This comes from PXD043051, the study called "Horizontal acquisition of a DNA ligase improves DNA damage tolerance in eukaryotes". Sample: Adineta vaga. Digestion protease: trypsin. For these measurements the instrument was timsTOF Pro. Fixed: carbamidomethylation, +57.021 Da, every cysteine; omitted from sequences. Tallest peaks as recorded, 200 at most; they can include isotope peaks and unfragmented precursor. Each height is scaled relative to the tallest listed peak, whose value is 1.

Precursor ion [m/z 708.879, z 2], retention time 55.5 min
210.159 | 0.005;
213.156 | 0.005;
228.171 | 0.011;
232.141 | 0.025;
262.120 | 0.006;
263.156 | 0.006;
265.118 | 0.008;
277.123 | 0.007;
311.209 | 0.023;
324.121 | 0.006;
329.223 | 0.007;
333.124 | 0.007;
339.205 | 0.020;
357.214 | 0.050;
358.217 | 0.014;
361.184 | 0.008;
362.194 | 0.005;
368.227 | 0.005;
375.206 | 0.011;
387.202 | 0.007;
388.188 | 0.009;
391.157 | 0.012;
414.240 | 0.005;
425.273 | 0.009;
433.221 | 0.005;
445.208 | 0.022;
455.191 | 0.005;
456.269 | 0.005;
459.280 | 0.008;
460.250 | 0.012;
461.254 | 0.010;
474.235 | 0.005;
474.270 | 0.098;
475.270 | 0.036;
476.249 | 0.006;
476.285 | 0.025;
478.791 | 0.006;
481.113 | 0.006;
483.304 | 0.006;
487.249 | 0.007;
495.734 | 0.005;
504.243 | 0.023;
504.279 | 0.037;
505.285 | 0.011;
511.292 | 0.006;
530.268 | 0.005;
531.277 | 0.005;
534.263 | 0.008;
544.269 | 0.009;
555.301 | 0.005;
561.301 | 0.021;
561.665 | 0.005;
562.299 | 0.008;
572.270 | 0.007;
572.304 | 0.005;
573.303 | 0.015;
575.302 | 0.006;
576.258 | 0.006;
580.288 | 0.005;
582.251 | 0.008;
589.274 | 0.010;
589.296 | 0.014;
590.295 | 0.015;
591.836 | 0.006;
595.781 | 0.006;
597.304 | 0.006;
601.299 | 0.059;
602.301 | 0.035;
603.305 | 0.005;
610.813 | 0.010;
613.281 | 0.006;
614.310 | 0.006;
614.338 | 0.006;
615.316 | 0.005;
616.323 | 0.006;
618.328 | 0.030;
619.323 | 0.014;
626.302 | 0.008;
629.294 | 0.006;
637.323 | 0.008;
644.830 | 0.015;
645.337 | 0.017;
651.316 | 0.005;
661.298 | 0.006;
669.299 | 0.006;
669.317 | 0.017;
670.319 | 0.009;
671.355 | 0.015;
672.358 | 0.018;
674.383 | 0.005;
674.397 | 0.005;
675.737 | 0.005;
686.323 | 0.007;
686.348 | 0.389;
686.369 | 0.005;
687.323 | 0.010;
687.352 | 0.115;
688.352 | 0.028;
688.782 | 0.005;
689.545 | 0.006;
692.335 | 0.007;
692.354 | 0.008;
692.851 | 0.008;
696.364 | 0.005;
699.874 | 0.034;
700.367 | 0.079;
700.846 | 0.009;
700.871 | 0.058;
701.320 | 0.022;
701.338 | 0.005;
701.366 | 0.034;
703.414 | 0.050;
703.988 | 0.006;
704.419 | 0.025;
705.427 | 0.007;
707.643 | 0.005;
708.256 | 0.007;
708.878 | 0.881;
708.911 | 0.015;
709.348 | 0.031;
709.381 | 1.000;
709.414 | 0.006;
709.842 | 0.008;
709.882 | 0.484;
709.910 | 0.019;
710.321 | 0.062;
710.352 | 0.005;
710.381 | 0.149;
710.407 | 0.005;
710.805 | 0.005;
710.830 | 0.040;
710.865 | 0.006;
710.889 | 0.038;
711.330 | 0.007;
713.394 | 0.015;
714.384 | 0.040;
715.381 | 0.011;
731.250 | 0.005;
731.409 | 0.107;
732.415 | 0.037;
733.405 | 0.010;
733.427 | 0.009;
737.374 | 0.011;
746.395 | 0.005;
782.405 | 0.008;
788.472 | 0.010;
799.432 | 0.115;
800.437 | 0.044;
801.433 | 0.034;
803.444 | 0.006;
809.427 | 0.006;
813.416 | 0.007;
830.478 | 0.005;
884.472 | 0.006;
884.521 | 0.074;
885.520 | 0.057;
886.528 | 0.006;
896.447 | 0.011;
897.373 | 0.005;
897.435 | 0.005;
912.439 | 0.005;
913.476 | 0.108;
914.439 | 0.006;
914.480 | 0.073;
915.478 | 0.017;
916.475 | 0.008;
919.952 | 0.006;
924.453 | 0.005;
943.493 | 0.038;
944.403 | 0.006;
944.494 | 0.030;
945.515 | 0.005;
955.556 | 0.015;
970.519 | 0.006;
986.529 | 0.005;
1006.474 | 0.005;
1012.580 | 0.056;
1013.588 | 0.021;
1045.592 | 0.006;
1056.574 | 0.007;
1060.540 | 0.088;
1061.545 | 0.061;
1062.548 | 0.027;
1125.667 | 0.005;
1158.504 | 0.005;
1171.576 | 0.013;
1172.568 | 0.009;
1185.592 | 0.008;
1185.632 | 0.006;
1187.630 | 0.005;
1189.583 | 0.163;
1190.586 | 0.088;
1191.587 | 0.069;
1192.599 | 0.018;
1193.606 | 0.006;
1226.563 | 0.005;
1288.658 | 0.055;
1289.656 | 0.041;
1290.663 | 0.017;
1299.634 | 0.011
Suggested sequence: KVEFNLPDLEGR
How sure: 99%
Theoretical neutral mass: 1415.7409 Da
Matched intensity: 77%
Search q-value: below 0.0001
Precursor neutral mass: 1415.743 Da
Order taken from the database: G11-R12
Annotated peaks: 210.159 b2-H2O; 228.171 b2; 232.141 y2; 262.120 FN internal; 329.223 a3; 339.205 b3-H2O; 357.214 b3; 358.217 b3 M+1; 361.184 y3; 375.206 FNL internal; 474.270 y4; 475.270 y4 M+1; 476.285 a4; 487.249 b4-NH3; 504.243 EFNL internal; 504.279 b4; 505.285 b4 M+1; 572.270 y5-NH3; 589.296 y5; 601.299 b5-NH3; 602.301 b5-NH3 M+1; 603.305 b5-NH3 M+2; 618.328 b5; 644.830 y11^2; 645.337 y11^2 M+1; 669.317 y6-NH3; 670.319 y6-NH3 M+1; 686.348 y6; 687.352 y6 M+1; 688.352 y6 M+2; 699.874 precursor-H2O^2; 700.367 precursor-NH3^2; 700.871 precursor-NH3^2 M+1; 701.366 precursor-NH3^2 M+2; 703.414 a6; 704.419 a6 M+1; 705.427 a6 M+2; 708.878 precursor^2; 709.381 precursor^2 M+1; 709.882 precursor^2 M+2; 713.394 b6-H2O; 714.384 b6-NH3; 715.381 b6-NH3 M+1; 731.409 b6; 732.415 b6 M+1; 782.405 y7-NH3; 799.432 y7; 800.437 y7 M+1; 896.447 y8-NH3; 913.476 y8; 914.480 y8 M+1; 915.478 y8 M+2; 916.475 y8 M+3; 943.493 b8; 944.494 b8 M+1; 1056.574 b9; 1060.540 y9; 1061.545 y9 M+1; 1062.548 y9 M+2; 1171.576 y10-H2O; 1185.632 b10; 1189.583 y10; 1190.586 y10 M+1; 1191.587 y10 M+2; 1192.599 y10 M+3; 1288.658 y11; 1289.656 y11 M+1; 1290.663 y11 M+2